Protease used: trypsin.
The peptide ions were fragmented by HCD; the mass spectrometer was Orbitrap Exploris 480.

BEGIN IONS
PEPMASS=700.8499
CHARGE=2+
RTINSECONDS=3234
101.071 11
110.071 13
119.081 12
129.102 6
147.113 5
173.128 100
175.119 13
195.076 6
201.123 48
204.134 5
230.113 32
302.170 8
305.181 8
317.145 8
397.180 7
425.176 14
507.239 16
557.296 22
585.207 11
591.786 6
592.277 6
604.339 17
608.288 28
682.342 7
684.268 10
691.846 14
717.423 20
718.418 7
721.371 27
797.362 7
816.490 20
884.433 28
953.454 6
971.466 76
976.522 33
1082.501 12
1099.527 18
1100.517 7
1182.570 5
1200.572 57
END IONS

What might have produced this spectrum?
TGEHC[Carbamidomethyl]VLSAAISR
Confidence: very strong, 99%

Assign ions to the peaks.
imm(H): 110.071
y(1): 175.119
int(SAA): 230.113
a(4): 397.180
b(4): 425.176
y(10)++: 557.296
b(5): 585.207
y(6): 604.339
prec-H2O++: 691.846
y(7): 717.423
b(7): 797.362
y(8): 816.490
y(9): 976.522
Likely also present: TVTQSYLTSDTGK (2+, m/z 700.85): y(1) 147.113, b(2) 201.123, y(2) 204.134, b(3) 302.170, y(3) 305.181, y(5) 507.239, y(6) 608.288, y(7) 721.371, y(8) 884.433, y(9) 971.466, y(10) 1099.527, y(11) 1200.572